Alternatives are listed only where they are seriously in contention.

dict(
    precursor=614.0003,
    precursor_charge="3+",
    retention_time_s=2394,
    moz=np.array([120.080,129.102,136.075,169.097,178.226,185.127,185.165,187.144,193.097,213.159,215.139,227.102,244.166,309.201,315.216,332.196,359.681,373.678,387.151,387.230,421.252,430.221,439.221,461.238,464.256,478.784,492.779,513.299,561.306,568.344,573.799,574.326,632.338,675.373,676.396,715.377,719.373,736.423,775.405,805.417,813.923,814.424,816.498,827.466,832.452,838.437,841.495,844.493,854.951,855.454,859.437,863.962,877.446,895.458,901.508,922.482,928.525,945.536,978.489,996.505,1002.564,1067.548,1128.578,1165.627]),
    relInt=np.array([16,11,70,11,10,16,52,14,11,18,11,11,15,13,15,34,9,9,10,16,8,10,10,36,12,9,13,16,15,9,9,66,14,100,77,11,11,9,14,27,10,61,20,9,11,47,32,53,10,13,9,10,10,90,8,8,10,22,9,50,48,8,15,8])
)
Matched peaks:
185.13: y1 +R[+10.0083]
332.20: y2 +F
461.24: y3 +E
574.33: y4 +L
675.37: y5 +T
838.44: y6 +Y
895.46: y7 +G
996.51: y8 +T
1067.55: y9 +A
814.42: y14²⁺
863.96: y15²⁺ +V
213.16: b2 +LV
676.40: b6
387.23: b7²⁺ +P
844.49: b8 +A
945.54: b9 +T
1002.56: b10 +G
1165.63: b11 +Y
877.45: y7-H2O
439.22: y7-H2O²⁺
978.49: y8-H2O
573.80: y10-H2O²⁺
805.42: y14-H2O²⁺
854.95: y15-H2O²⁺
855.45: y15-NH3²⁺
827.47: b8-NH3
928.53: b9-NH3
492.78: b10-H2O²⁺
185.17: a2
816.50: a8
169.10: internal-PA
187.14: internal-TL-CO
215.14: internal-TL
227.10: internal-PE
120.08: immonium F
136.08: immonium Y
Assignment: LVAR[+10.0083]PEPATGYTLEFR[+10.0083] [confident, 99%]
Mods: a heavy SILAC label on R4 and a heavy SILAC label on R16
Formula: C71[13C]12H130N14[15N]8O24
Calculated monoisotopic mass: 1838.9794 Da
Bond coverage: 12 of 15
Protein: Fascin (FSCN1, Q16658)
Residues: 202-217
Species: Homo sapiens
Measured neutral mass: 1838.979 Da

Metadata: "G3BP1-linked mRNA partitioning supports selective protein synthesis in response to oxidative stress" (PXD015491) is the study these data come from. The sample analysed here came from Homo sapiens. The digestion used trypsin. Setup: Orbitrap Fusion Lumos, HCD.